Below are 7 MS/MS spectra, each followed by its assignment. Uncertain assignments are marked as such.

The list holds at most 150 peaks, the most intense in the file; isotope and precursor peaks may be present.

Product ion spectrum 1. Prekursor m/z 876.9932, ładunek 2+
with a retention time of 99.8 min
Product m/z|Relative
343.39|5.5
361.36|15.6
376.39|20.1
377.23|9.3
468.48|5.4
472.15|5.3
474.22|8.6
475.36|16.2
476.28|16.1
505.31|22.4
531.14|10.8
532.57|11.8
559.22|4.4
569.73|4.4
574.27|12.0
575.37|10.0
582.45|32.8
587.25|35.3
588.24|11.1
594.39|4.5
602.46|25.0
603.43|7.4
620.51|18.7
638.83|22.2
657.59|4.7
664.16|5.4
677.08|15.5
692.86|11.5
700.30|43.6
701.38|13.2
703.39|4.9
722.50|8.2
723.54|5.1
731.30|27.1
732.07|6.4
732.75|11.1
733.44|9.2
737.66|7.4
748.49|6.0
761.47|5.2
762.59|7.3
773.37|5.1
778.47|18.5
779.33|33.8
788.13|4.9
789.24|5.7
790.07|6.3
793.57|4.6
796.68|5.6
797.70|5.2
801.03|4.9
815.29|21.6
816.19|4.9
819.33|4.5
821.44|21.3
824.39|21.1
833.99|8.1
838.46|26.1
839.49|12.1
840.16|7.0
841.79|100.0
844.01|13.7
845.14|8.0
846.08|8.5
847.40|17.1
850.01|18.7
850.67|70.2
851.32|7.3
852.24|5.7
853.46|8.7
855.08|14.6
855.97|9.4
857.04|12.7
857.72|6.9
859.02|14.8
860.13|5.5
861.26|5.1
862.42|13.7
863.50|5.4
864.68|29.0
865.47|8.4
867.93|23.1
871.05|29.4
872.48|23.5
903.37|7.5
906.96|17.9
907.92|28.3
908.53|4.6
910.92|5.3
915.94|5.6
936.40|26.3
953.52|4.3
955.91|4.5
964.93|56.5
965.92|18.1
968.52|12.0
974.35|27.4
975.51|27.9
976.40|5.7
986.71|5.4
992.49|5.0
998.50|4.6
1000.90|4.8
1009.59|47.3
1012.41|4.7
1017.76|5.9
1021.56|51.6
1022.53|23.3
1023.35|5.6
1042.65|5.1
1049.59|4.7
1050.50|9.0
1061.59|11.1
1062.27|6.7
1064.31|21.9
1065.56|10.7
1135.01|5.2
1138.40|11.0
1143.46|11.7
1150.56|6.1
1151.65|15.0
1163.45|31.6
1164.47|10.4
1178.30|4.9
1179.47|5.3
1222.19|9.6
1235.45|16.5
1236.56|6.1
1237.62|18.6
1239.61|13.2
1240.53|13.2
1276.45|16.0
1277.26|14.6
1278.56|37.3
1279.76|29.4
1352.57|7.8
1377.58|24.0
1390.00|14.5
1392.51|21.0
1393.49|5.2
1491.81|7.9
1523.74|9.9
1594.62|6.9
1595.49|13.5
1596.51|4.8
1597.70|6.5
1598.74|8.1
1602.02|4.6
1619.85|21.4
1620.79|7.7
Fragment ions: 964.93 y7; 1021.56 y8; 1278.56 y11; 974.35 b8; 731.30 b5; 602.46 b4; 1022.53 y8 iso1; 376.39 y1; 778.47 y5; 965.92 y7 iso1; 475.36 y2; 361.36 b1; 574.27 y3 or a4; 531.14 b3; 474.22 b2; 603.43 b4 iso1; 761.47 y5-NH3
Candidate: (+229.16)-MLGAEGGEGFVVK(+229.16) via the M+1 peak
Probability: 99%
Chemical formula: C73[13C]8H132N16[15N]2O22S
Explained intensity: 18%
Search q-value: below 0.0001
Observed mass: 1751.972 Da (M+1 peak)

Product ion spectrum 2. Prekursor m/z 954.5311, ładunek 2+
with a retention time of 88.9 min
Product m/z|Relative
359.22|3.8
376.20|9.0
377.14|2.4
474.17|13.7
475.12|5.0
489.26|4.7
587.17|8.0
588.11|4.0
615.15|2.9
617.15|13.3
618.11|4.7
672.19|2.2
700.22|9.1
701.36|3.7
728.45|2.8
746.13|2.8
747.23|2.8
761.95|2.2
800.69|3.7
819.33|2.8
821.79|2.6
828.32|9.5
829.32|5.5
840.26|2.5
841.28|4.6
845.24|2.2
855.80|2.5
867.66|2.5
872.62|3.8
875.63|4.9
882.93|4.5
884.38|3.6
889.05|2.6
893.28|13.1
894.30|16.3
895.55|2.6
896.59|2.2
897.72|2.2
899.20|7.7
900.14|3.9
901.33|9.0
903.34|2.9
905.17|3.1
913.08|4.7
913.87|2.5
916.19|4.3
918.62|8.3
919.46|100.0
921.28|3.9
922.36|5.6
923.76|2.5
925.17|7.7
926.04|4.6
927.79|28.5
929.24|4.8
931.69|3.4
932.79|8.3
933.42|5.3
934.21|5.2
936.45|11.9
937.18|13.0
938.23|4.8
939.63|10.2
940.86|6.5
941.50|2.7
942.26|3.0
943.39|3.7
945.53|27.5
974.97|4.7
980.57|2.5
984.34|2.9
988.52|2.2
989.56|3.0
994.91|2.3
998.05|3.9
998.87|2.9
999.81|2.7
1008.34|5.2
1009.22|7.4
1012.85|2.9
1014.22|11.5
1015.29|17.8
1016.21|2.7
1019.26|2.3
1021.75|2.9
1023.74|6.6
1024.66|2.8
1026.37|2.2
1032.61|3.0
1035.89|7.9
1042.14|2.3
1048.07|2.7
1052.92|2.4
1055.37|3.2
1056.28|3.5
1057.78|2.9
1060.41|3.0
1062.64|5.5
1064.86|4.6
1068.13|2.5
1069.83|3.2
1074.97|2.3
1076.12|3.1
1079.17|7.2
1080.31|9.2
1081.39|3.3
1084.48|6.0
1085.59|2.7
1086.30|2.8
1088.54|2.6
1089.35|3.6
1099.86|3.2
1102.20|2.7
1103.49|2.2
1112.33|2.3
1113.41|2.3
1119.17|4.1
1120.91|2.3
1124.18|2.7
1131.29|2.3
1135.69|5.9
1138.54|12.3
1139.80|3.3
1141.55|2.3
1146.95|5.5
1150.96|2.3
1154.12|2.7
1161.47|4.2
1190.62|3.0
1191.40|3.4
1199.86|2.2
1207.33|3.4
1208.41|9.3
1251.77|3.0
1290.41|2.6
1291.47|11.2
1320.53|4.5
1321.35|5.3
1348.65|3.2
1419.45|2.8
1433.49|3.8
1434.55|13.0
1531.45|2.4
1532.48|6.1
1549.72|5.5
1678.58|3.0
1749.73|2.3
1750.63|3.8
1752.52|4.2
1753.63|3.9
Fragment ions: 474.17 b2; 617.15 y4; 893.28 y6; 1014.22 b7; 828.32 b5; 700.22 b4; 376.20 y1; 587.17 b3; 829.32 b5 iso1; 1008.34 y7; 475.12 b2 iso1; 489.26 y2; 618.11 y4 iso1; 1320.53 y10; 1161.47 b8; 588.11 b3 iso1; 701.36 b4 iso1; 1290.41 b9; 377.14 y1 iso1
Candidate: (+229.16)-EDLLQADFEGALK(+229.16) via the M+1 peak
Probability: 95%
Chemical formula: C80[13C]8H141N17[15N]2O27
Explained intensity: 16%
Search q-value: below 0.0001
Observed mass: 1907.048 Da (M+1 peak)

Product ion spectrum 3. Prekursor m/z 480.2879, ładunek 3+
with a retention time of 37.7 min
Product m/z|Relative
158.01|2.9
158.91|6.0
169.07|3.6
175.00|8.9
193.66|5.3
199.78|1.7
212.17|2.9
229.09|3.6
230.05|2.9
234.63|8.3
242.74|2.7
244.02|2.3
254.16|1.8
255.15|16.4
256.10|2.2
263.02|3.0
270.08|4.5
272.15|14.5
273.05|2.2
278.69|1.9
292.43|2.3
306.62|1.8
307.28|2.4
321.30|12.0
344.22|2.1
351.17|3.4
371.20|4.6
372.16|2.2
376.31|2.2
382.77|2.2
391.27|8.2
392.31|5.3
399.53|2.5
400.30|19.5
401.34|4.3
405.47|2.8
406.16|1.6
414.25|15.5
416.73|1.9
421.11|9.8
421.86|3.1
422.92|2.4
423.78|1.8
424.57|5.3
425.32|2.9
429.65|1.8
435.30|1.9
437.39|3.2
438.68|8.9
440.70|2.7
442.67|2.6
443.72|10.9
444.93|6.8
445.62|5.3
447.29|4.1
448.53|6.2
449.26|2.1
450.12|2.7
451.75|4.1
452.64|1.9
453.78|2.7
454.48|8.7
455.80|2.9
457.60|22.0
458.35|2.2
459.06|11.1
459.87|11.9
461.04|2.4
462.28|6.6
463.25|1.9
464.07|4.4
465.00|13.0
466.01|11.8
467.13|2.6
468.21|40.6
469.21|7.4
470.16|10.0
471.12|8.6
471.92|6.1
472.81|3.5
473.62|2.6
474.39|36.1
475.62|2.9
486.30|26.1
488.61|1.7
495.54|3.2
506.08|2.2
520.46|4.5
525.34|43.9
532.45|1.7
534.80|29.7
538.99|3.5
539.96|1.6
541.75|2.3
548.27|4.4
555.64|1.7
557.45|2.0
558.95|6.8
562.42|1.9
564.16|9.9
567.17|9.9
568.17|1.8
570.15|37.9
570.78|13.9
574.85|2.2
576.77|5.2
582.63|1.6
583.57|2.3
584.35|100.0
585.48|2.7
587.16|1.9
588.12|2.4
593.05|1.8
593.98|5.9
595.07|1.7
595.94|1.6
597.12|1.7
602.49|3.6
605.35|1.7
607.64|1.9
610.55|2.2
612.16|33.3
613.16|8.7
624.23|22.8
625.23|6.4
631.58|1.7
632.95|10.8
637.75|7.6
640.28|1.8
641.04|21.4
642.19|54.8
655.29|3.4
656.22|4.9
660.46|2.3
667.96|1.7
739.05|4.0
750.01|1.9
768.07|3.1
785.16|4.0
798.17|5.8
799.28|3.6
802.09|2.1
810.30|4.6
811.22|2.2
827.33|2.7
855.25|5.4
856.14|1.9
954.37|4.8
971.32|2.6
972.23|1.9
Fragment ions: 584.35 b3 or b9++; 525.34 y5; 468.21 y4; 474.39 precursor-H2O+++; 612.16 y6; 534.80 b8++; 486.30 b7++; 457.60 b6++; 414.25 b5++; 272.15 y2; 321.30 b4++; 632.95 b10++; 175.00 y1; 613.16 y6 iso1; 469.21 y4 iso1; 371.20 y3
Candidate: (+229.16)-RVVGWSGPVPR
Probability: 99%
Chemical formula: C63[13C]4H108N19[15N]O15
Explained intensity: 38%
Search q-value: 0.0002
Observed mass: 1437.842 Da

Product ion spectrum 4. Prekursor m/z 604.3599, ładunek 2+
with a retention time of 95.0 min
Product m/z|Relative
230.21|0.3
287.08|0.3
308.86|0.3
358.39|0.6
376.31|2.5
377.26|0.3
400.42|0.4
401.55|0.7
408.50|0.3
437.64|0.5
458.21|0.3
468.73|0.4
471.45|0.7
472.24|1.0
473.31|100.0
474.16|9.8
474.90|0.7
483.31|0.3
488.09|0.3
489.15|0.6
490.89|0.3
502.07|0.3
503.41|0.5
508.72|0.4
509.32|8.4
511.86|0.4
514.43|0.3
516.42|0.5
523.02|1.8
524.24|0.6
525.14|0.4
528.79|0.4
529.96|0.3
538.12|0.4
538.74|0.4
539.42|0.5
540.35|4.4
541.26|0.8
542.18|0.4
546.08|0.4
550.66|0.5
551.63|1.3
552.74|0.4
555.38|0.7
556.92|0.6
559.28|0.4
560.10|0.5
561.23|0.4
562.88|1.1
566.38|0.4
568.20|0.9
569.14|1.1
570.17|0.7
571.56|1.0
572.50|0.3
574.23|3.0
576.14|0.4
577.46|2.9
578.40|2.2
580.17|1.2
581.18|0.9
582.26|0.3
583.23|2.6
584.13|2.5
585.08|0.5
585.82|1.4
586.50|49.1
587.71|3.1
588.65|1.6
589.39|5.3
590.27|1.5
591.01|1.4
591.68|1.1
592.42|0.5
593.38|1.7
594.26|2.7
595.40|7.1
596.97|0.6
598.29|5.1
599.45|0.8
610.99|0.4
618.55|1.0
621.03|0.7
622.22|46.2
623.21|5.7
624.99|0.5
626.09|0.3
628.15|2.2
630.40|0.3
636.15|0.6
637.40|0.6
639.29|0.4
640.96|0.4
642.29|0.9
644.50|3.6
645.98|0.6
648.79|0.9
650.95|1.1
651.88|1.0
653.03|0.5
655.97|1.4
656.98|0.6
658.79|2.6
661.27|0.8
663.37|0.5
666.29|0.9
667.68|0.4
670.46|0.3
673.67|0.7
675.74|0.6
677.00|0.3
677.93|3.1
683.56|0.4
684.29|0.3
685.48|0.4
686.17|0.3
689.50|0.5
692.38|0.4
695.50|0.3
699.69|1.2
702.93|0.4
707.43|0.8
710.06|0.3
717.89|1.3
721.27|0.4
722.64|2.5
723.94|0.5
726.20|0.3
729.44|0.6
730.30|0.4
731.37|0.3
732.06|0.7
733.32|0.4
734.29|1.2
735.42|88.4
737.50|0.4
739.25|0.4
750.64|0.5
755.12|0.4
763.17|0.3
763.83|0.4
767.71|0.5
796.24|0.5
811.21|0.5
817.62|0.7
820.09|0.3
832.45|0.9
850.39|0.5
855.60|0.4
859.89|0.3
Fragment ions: 473.31 y2; 735.42 b5; 586.50 y3; 622.22 b4; 474.16 y2 iso1; 509.32 b3; 595.40 precursor-H2O++; 623.21 b4 iso1; 594.26 a4; 376.31 y1; 377.26 y1 iso1
Candidate: (+229.16)-GAC(+47.98)LLPK(+229.16)
Probability: 85%
Chemical formula: C47[13C]8H96N10[15N]2O15S
Explained intensity: 72%
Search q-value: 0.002
Observed mass: 1206.705 Da

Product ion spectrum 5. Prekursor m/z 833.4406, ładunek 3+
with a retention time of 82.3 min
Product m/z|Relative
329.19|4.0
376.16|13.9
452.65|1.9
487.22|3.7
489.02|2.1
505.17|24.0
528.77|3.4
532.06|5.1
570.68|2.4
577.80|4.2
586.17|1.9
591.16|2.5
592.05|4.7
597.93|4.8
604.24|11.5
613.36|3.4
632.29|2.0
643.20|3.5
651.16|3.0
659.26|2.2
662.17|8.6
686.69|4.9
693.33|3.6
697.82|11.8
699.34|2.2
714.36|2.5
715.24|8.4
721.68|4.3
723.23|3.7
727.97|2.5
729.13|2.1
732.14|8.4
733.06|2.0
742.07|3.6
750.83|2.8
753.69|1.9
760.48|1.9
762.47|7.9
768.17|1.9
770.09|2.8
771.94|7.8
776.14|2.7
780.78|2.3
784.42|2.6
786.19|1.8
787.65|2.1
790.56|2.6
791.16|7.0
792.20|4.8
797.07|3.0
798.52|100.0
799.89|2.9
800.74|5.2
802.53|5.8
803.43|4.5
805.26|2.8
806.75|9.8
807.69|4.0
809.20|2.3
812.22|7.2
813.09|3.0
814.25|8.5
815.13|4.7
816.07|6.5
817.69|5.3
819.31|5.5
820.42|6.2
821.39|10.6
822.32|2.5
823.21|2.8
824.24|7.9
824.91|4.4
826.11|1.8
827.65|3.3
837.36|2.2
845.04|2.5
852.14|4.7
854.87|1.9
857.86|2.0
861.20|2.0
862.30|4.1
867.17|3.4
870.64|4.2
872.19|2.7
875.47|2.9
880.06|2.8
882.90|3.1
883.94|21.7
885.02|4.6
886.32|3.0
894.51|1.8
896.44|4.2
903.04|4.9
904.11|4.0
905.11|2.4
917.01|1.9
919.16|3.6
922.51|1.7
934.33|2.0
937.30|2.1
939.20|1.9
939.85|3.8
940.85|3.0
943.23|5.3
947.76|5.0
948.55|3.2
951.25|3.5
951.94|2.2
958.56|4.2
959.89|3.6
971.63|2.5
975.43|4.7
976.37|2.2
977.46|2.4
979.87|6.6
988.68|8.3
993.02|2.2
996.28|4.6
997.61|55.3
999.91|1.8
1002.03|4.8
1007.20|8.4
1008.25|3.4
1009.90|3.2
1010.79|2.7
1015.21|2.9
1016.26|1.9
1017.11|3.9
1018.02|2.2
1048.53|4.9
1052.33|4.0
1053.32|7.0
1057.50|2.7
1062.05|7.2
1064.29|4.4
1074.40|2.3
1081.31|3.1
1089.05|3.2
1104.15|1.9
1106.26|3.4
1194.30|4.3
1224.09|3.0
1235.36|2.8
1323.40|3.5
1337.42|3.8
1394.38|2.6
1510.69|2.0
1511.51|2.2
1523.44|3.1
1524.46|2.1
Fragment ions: 997.61 b15++; 505.17 y2; 883.94 b13++; 376.16 y1; 697.82 b10++; 604.24 y3; 662.17 b9++; 715.24 y4-NH3; 732.14 y4; 988.68 b15-H2O++; 975.43 y6; 591.16 b3; 976.37 y6 iso1; 733.06 y4 iso1
Candidate: (+229.16)-LFTPYTEIEAENEQVEK(+229.16)
Probability: 90%
Chemical formula: C107[13C]8H178N22[15N]2O37
Explained intensity: 24%
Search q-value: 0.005
Observed mass: 2497.300 Da

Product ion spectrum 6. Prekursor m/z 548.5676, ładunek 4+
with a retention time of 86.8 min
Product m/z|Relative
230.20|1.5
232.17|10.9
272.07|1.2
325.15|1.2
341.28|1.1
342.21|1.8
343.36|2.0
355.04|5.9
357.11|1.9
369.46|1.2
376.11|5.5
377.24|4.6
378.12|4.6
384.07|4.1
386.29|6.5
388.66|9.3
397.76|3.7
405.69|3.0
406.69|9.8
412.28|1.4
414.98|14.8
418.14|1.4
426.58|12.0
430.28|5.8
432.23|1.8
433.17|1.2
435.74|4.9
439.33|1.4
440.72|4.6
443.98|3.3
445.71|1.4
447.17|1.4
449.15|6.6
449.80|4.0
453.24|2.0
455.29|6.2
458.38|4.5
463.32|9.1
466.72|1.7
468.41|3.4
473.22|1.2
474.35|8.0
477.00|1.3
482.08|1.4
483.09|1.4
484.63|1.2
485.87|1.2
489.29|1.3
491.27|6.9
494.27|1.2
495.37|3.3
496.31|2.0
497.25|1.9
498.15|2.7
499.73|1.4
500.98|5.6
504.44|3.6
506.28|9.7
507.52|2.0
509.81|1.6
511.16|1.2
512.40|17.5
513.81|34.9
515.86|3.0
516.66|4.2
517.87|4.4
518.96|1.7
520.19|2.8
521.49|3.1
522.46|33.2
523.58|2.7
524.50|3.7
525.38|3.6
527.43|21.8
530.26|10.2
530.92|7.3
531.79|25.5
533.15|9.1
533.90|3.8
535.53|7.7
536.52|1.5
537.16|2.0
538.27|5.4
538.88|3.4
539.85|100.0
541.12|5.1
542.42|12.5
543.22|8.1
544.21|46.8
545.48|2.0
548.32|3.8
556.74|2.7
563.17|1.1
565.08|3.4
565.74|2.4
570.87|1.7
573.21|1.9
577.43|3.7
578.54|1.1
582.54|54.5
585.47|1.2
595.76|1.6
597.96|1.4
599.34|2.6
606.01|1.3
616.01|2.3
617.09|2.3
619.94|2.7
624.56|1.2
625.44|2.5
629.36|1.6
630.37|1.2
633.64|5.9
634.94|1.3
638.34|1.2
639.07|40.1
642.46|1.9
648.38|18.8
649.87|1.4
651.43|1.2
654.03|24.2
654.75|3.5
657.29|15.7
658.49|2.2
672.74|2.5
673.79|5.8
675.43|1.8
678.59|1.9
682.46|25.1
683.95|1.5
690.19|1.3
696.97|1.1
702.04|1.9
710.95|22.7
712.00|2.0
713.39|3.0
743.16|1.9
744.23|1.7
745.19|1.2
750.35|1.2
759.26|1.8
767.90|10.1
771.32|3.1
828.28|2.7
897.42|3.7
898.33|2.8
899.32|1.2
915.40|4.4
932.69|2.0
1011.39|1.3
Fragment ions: 582.54 y10++; 544.21 precursor-H2O++++; 639.07 y11++; 531.79 y9++; 682.46 y12++; 710.95 y13++; 512.40 y14+++; 657.29 b4; 414.98 b6++; 426.58 y11+++; 232.17 y2; 767.90 y14++; 406.69 y7++; 388.66 y10+++; 463.32 y8++; 474.35 y13+++; 430.28 b2; 771.32 b5; 713.39 y6; 658.49 b4 iso1; 343.36 b1
Candidate: (+229.16)-LSLNNGSITHLVIRPN(+0.98)GR
Probability: 95%
Chemical formula: C92[13C]4H164N29[15N]O28
Explained intensity: 37%
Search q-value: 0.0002
Observed mass: 2190.241 Da

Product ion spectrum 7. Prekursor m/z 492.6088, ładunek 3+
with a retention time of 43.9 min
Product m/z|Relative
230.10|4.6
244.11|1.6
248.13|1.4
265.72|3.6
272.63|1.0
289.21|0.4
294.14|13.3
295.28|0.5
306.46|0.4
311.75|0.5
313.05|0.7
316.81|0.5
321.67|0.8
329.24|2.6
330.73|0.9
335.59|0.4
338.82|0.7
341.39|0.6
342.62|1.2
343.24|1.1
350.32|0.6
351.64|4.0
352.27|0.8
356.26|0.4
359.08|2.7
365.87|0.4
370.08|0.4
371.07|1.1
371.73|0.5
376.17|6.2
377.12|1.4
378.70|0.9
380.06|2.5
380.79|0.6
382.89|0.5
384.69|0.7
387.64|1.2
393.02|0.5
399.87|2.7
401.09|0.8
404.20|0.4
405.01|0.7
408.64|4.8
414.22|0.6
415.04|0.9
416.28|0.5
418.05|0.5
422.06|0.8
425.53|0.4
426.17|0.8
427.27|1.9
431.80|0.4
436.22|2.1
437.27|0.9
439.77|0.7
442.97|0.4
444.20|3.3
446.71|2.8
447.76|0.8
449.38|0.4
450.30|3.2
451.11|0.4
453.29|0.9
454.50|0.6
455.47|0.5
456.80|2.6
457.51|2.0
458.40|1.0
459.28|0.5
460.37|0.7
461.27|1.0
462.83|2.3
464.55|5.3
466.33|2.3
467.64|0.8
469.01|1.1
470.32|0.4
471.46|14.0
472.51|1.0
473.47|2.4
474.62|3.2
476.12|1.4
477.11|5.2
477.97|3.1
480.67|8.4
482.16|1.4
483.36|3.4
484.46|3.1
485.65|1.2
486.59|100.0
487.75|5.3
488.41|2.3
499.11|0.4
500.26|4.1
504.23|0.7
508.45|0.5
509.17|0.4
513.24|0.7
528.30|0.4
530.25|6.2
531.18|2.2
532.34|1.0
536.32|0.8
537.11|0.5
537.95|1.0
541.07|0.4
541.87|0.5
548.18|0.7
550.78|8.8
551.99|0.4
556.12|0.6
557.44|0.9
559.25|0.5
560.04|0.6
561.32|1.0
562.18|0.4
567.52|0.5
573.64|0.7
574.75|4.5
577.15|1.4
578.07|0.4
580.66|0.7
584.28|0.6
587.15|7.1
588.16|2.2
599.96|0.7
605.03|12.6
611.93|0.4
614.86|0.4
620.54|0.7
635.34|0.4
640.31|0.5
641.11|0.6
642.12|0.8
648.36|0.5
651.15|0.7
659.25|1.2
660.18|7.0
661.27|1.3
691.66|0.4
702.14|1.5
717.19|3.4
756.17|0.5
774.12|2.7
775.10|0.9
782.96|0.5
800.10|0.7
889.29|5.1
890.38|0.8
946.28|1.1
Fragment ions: 486.59 precursor-H2O+++; 294.14 y4-H2O++; 605.03 y4; 550.78 b10++; 660.18 b4; 376.17 y1; 530.25 y3-H2O; 477.11 y2; 408.64 y7++; 500.26 b9++; 351.64 y5++; 717.19 b5; 444.20 b2; 774.12 b6; 380.06 y6++; 436.22 b7++; 377.12 y1 iso1; 661.27 b4 iso1; 775.10 b6 iso1
Candidate: (+229.16)-ITSEGGD(-18.01)GATK(+229.16)
Probability: 40%
Other candidates: (+229.16)-ITSEGGDGAT(-18.01)K(+229.16) - 40%
Observed mass: 1474.805 Da

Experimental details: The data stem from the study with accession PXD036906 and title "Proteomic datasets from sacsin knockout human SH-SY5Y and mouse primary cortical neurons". This sample is of Mus musculus origin. For digestion, trypsin was used. How were the ions fragmented? By CID. Fragment masses are of low resolution, good to about 0.5 m/z.